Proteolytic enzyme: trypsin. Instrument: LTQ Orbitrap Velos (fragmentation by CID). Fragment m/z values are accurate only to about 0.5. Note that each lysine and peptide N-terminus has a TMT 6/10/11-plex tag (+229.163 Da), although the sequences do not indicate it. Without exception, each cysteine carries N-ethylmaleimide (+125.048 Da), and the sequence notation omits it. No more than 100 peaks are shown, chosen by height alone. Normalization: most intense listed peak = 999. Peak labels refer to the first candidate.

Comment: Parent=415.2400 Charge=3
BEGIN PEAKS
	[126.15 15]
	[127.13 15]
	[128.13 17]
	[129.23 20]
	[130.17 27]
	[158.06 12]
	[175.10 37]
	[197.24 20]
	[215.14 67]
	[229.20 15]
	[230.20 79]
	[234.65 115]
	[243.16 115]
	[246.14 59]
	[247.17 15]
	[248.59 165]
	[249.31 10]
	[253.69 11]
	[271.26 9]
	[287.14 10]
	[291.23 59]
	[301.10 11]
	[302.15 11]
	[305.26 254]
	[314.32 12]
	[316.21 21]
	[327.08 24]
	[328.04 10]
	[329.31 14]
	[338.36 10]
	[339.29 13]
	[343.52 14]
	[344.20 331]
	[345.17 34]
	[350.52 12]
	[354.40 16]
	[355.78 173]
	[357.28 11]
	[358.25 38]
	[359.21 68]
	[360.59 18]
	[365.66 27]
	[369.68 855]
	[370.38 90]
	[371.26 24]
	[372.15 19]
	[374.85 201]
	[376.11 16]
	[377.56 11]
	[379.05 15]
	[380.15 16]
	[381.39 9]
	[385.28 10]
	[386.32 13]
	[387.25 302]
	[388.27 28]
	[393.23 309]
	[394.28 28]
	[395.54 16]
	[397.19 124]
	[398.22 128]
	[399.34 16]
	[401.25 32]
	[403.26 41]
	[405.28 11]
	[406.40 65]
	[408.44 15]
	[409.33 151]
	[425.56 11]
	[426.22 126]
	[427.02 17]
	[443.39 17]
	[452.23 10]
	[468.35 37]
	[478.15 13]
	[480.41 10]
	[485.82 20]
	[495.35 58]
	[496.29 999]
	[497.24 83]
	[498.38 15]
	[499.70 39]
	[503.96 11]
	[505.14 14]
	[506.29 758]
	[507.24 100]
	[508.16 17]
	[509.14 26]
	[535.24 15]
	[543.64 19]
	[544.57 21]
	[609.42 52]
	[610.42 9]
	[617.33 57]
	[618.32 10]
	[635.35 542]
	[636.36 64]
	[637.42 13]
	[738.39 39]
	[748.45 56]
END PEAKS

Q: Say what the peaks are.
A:
m/z 175.10: y1+ +R
m/z 246.14: y2+ +A
m/z 393.23: y3+ +F
m/z 506.29: y4+ +L
m/z 635.35: y5+ +E
m/z 748.45: y6+ +L
m/z 374.85: y6++
m/z 359.21: b1+ +E
m/z 496.29: b2+ +H
m/z 248.59: b2++
m/z 609.42: b3+ +L
m/z 305.26: b3++
m/z 738.39: b4+ +E
m/z 369.68: b4++
m/z 426.22: b5++ +L
m/z 617.33: y5-H2O+
m/z 468.35: a2+
m/z 409.33: parent-H2O+++
m/z 394.28: y3+ M+1
m/z 497.24: b2+ M+1
m/z 507.24: y4+ M+1
m/z 610.42: b3+ M+1
m/z 618.32: y5-H2O+ M+1
m/z 636.36: y5+ M+1

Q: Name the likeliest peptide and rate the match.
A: EHLELFAR
ID confidence: 99%

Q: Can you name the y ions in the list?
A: y1, y2, y3, y4, y5 and y6.